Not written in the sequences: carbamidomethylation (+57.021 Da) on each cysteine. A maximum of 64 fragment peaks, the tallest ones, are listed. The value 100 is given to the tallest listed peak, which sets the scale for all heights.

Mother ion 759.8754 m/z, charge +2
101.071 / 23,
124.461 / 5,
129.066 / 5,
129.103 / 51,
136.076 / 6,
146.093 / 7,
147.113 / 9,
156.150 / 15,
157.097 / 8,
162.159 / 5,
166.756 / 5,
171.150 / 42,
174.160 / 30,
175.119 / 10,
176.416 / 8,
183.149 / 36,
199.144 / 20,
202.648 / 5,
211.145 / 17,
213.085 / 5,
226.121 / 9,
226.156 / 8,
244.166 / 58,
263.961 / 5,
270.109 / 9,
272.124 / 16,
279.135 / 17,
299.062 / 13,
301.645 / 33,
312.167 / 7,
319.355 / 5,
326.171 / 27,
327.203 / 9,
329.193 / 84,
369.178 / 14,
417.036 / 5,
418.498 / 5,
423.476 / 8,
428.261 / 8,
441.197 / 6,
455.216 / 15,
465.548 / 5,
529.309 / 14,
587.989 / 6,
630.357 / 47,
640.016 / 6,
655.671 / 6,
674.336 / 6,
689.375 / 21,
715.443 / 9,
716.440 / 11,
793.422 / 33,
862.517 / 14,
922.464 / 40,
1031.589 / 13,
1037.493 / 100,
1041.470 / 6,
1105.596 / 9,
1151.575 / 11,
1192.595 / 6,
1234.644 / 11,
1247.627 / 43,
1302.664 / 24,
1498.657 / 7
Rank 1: VGDPIDEYTTVPGR
Probability: 0.99
Monoisotopic mass: 1517.7362 Da
Error: +0.0 ppm
Intensity explained: 53%
Neutral mass: 1517.736 Da
Peptide ends: one end was not made by the enzyme
Stretches of unproven order: V1-G2, P12-G13
Assigned peaks:
101.071 / 23 none,
124.461 / 5 none,
129.066 / 5 none,
129.103 / 51 a2,
136.076 / 6 immonium Y,
146.093 / 7 none,
147.113 / 9 none,
156.150 / 15 none,
157.097 / 8 b2,
162.159 / 5 none,
166.756 / 5 none,
171.150 / 42 none,
174.160 / 30 none,
175.119 / 10 y1,
176.416 / 8 none,
183.149 / 36 internal PI-CO,
199.144 / 20 none,
202.648 / 5 none,
211.145 / 17 internal PI,
213.085 / 5 none,
226.121 / 9 none,
226.156 / 8 none,
244.166 / 58 none,
263.961 / 5 none,
270.109 / 9 internal GDP,
272.124 / 16 b3,
279.135 / 17 none,
299.062 / 13 none,
301.645 / 33 none,
312.167 / 7 y3-NH3,
319.355 / 5 none,
326.171 / 27 internal DPI,
327.203 / 9 none,
329.193 / 84 y3,
369.178 / 14 b4,
417.036 / 5 none,
418.498 / 5 none,
423.476 / 8 none,
428.261 / 8 y4,
441.197 / 6 internal DPID,
455.216 / 15 internal PIDE,
465.548 / 5 none,
529.309 / 14 y5,
587.989 / 6 none,
630.357 / 47 y6,
640.016 / 6 none,
655.671 / 6 none,
674.336 / 6 none,
689.375 / 21 none,
715.443 / 9 none,
716.440 / 11 none,
793.422 / 33 y7,
862.517 / 14 none,
922.464 / 40 y8,
1031.589 / 13 none,
1037.493 / 100 y9,
1041.470 / 6 none,
1105.596 / 9 none,
1151.575 / 11 none,
1192.595 / 6 none,
1234.644 / 11 none,
1247.627 / 43 y11,
1302.664 / 24 none,
1498.657 / 7 none

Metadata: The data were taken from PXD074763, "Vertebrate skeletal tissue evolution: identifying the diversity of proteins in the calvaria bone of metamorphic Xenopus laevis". Taxon: Xenopus laevis. Recorded for this sample: material: calvaria bone (frontoparietal); time: stage NF60 (metamorphic tadpole). The sample was digested using trypsin. Acquisition was done on Q Exactive HF-X. Note that fragments of known charge are reported as if singly charged.